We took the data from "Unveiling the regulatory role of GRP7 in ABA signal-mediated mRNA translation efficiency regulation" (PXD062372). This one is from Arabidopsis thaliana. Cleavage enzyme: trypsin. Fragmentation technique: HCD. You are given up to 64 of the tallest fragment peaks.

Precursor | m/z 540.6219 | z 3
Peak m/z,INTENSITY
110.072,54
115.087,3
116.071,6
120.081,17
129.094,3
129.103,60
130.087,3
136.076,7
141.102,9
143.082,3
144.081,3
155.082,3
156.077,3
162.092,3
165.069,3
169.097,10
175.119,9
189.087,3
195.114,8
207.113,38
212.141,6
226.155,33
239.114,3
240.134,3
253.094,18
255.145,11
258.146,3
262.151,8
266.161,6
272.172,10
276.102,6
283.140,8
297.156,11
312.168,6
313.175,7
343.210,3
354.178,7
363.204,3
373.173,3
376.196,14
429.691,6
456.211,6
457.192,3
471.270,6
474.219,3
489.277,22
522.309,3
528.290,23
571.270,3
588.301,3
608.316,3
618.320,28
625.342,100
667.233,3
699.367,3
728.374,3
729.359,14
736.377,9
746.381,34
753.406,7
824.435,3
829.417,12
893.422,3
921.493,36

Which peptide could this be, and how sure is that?
KEDTPKPAQPGQAPR
Confidence: 99%
Lower-ranked matches: none

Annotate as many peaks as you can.
mz,ion
175.119,y(1)
240.134,b(2)-H2O
255.145,y(2)-NH3
258.146,b(2)
272.172,y(2)
283.140,int(QPG)
297.156,int(PAQ)
313.175,y(6)^2
343.210,y(3)
354.178,int(AQPG)
373.173,b(3)
456.211,b(4)-H2O
457.192,b(4)-NH3
471.270,y(4)
474.219,b(4)
528.290,y(5)
571.270,b(5)
608.316,y(6)-NH3
625.342,y(6)
699.367,b(6)
736.377,y(7)-NH3
746.381,y(14)^2
753.406,y(7)
824.435,y(8)
921.493,y(9)

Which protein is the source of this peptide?
Small ribosomal subunit protein eS26x (RPS26C, Q9LYK9), residues 105 to 119 (other genes whose proteins hold it: 2).

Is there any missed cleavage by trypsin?
Count: 1. Location: after K1.

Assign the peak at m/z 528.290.
Assignment for m/z 528.290: y(5), i.e. the last 5 residues (GQAPR), charge 1+.

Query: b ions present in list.
b2, b3, b4, b5 and b6.